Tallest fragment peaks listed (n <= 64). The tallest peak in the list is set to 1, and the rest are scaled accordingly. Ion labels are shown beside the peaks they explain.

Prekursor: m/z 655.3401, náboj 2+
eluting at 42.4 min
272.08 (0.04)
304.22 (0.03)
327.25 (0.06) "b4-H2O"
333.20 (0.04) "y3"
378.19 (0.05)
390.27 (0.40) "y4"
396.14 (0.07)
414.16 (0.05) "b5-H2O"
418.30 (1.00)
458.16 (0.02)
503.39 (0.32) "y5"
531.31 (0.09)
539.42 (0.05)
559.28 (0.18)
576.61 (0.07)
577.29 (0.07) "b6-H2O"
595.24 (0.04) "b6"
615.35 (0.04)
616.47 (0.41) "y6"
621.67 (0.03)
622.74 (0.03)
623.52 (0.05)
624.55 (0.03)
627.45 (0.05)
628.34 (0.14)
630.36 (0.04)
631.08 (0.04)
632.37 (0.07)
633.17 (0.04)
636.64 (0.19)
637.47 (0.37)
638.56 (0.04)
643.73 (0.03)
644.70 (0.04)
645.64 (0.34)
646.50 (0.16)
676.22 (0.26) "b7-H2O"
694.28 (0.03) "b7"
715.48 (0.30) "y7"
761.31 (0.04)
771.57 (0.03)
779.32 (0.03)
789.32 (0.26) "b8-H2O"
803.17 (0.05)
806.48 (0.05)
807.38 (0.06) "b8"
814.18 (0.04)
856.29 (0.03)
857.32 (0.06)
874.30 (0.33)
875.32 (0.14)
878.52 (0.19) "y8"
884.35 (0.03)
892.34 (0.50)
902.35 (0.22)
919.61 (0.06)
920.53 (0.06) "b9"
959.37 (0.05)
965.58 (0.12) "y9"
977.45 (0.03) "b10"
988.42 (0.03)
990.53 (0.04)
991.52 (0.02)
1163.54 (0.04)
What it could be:
1. EGGTSYVIIGGEK (fairly confident)
Modified residues: none | Monoisotopic mass: 1308.6561 Da | Mass error: +7.2 ppm | Matched intensity: 35% | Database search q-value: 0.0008 | Measured neutral mass: 1308.666 Da | Residues whose order the peaks leave open: E1-T4, G11-K13

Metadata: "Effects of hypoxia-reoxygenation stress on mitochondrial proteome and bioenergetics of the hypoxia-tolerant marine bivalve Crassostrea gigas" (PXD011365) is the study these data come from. Taxonomy: Magallana gigas. Conditions of this sample: material: gill mitochondria. Cleaved with trypsin. MS2 fragmentation method: CID. Low-resolution MS/MS; allow 0.5 m/z on fragment masses.